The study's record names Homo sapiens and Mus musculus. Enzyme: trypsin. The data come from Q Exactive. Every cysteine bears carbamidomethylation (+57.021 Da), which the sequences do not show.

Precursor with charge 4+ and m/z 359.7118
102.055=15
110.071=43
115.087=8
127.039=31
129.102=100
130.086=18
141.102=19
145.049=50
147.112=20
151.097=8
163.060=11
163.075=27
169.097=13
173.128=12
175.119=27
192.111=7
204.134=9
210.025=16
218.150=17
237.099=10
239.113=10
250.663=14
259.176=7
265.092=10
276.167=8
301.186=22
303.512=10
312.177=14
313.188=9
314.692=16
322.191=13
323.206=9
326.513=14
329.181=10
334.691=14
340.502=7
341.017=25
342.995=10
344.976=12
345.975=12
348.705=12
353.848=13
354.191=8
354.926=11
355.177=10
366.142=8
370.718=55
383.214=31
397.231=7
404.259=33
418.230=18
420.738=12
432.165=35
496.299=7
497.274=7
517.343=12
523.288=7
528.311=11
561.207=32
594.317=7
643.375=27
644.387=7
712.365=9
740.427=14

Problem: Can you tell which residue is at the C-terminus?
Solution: K, lysine.

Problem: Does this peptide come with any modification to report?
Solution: Modifications to report: none.

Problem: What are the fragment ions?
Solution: {"129.10": "y1-H2O", "370.72": "y7^2", "643.38": "y6", "147.11": "y1", "418.23": "y4", "130.09": "y1-NH3", "218.15": "y2", "102.06": "immonium E", "740.43": "y7", "322.19": "y6^2", "348.71": "b7^2", "528.31": "b5", "303.51": "y9^3", "329.18": "y3-H2O", "323.21": "int(PPK)", "313.19": "b6^2", "497.27": "int(PKAEA)", "397.23": "b8^2", "523.29": "int(PPKAE)"}

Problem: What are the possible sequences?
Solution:
1. AKKEAPAPPKAEAK | 0.99
Probable second peptide in the scan: RCDELTRK [z=3] - y3 404.26, b3 432.17, y4 517.34, b4 561.21